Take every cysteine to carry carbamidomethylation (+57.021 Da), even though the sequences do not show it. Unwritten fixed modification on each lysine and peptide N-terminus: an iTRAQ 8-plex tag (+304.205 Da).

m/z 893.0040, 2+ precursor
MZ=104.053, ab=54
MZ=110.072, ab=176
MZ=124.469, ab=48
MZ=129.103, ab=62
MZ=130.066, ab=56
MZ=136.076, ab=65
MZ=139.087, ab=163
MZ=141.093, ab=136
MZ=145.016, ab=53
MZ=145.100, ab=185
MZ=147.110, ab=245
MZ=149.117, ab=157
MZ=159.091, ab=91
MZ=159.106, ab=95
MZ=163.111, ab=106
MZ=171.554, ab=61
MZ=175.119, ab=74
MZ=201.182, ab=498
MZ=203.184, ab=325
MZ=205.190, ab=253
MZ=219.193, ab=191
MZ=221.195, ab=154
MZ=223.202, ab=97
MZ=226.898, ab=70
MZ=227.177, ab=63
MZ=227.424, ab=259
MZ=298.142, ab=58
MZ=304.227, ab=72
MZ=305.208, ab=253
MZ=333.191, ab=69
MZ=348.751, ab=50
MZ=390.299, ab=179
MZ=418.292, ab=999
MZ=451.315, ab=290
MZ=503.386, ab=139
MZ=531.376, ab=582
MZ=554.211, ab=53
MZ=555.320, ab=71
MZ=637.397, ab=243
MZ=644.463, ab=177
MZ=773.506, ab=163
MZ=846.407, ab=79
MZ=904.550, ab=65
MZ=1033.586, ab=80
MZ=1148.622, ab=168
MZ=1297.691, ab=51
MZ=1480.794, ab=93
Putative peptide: LLIEMEDWK - 0.99
Molecular formula: C68[13C]14H133N17[15N]2O22S
Theoretical neutral mass: 1784.0004 Da
Matched intensity: 42%
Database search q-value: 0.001
From protein: Fibrinogen beta chain (FGB, A0A452ENA3)
Location: 343-351
Species: Capra hircus
Precursor neutral mass: 1783.993 Da
Annotation: 104.053: imm. M, 159.091: imm. W, 390.299: a1, 418.292: b1, 451.315: y1, 503.386: a2, 531.376: b2, 637.397: y2, 644.463: b3, 773.506: b4, 904.550: b5, 1033.586: b6, 1148.622: b7

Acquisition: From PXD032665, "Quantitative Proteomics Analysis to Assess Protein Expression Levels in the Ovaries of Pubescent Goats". organism=Capra hircus. Sample details: strain: Anhui white goat; material: ovary; itraq mix: prepubertal and pubertal ovaries. Protease used: trypsin. The instrument was Q Exactive HF.